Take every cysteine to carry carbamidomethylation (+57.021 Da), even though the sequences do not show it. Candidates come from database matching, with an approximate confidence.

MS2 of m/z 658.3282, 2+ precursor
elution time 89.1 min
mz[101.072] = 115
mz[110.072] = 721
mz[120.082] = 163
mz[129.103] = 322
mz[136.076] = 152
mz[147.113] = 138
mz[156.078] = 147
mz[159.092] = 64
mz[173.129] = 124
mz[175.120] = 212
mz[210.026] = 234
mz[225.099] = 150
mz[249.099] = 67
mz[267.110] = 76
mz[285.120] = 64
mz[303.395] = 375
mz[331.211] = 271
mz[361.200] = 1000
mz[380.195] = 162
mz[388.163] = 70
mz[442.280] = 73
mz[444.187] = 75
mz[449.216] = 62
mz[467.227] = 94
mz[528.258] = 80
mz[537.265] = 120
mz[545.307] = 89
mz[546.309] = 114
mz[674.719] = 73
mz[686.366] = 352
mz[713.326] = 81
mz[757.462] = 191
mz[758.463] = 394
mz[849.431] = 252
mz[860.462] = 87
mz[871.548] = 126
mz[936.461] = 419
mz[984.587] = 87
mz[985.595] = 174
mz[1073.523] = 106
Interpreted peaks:
imm. H: 110.072
imm. Y: 136.076
imm. W: 159.092
y1: 175.120
internal-HS: 225.099
internal-EH-H2O: 249.099
internal-EH: 267.110
y2: 361.200
b3: 380.195
internal-HSY: 388.163
b4-H2O: 449.216
b4: 467.227
y8-H2O++: 528.258
y8++: 537.265
y5: 686.366
y6: 849.431
y7: 936.461
y8: 1073.523
Call: LEHSYPIDWR (confidence 99%)
Modified residues: none; Chemical formula: C61H86N16O17; Monoisotopic mass: 1314.6357 Da; Error: +4.7 ppm; Intensity explained: 54%; Cleavages seen: 6 of 9; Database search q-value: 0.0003; Residues the ladder does not order: L1-E2, P6-D8
Likely co-fragmented peptide: NSQNIVLVDGVR, 2+, precursor 657.37. Ions: y3 331.211, b4 444.187, y5 545.307, y7 757.462, y9 984.587

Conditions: The sample under study is from Drosophila melanogaster. The sample was digested using trypsin. Fragmentation = HCD.